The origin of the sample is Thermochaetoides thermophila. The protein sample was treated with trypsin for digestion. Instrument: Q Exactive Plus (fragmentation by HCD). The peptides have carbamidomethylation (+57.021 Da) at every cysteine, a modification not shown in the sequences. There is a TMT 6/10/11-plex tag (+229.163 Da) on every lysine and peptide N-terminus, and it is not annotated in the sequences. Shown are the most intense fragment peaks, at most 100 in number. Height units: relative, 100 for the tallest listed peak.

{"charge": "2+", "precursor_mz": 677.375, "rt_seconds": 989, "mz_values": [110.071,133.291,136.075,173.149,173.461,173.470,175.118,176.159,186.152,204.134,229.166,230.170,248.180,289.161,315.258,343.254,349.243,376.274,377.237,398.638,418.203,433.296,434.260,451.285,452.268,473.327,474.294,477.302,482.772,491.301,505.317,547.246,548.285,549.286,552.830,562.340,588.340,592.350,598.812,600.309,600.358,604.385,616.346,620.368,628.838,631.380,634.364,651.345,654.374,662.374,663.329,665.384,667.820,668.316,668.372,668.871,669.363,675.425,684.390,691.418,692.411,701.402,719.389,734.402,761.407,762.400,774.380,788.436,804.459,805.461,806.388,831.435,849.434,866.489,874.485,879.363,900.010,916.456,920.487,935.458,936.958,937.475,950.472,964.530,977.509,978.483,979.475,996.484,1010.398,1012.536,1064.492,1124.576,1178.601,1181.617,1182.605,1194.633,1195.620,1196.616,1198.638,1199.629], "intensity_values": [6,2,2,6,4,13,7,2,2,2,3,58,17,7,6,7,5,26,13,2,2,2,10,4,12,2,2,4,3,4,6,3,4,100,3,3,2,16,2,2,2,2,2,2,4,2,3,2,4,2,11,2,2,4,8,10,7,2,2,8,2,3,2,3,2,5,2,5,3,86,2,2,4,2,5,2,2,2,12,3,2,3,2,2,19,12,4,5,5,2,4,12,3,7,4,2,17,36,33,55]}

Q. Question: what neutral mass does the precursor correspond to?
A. Neutral mass: 1352.735 Da; formula: (m/z − 1.00728) × 2.

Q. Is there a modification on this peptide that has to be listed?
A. Yes. Modification(s): deamidation on N3.

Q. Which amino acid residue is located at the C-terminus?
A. Lysine, i.e. K.

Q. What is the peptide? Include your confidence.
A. FGN(deam)NVSEK
Confidence: near certain, 99%

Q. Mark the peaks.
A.
- b3, 549.286
- y5, 805.461
- cleaved tag, 230.170
- y1, 376.274
- y7, 977.509
- y3, 592.350
- b1, 377.237
- y6, 920.487
- b4, 663.329
- precursor-H2O^2+i, 668.871
- b2, 434.260
- precursor-H2O^2, 668.372
- y4, 691.418
- y2, 505.317
- a1, 349.243
- y5-NH3, 788.436
- b5, 762.400
- b6, 849.434
- a5, 734.402

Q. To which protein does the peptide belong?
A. Large ribosomal subunit protein bL28m (CTHT_0000620, G0RYU6, Chaetomium thermophilum), residues 78 to 85.

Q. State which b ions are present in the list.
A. b1, b2, b3, b4, b5 and b6.